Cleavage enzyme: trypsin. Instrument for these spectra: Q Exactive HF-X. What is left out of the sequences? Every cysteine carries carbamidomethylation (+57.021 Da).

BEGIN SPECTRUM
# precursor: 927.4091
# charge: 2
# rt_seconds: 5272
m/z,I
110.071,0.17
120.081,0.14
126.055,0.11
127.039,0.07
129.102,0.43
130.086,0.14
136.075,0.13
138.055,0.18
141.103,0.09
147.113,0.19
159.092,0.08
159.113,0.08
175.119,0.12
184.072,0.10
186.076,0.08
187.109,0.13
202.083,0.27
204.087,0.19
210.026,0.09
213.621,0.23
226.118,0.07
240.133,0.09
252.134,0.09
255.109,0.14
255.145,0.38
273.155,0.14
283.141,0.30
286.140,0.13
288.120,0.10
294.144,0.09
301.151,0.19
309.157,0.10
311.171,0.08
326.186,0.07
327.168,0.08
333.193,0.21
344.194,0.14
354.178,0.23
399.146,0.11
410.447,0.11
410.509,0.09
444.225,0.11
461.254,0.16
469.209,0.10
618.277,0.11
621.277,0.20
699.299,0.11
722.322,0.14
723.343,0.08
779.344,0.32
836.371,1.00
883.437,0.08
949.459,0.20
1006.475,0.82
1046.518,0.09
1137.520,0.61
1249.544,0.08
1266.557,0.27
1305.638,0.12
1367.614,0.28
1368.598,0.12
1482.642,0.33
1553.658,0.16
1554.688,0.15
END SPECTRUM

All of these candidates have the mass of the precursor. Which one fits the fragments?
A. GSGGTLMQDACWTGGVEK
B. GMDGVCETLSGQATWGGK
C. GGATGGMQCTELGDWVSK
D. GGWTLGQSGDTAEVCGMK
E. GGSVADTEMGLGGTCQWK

Answer: E

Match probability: 0.99
Annotation: y1 at 147.113 | y2 at 333.193 | y3 at 461.254 | y4 at 621.277 | y5 at 722.322 | y6 at 779.344 | y7 at 836.371 | y8 at 949.459 | y9 at 1006.475 | y10 at 1137.520 | y11 at 1266.557 | y12 at 1367.614 | y13 at 1482.642 | y14 at 1553.658 | b3 at 202.083 | b4 at 301.151 | y1-H2O at 129.102 | y1-NH3 at 130.086 | y3-NH3 at 444.225 | y11-NH3 at 1249.544 | b3-H2O at 184.072 | b4-H2O at 283.141 | b5-H2O at 354.178 | b6-H2O at 469.209 | b8-H2O at 699.299 | a4 at 273.155 | internal SV-CO at 159.113 | internal SV at 187.109 | internal VAD at 286.140 | internal ADT at 288.120 | immonium W at 159.092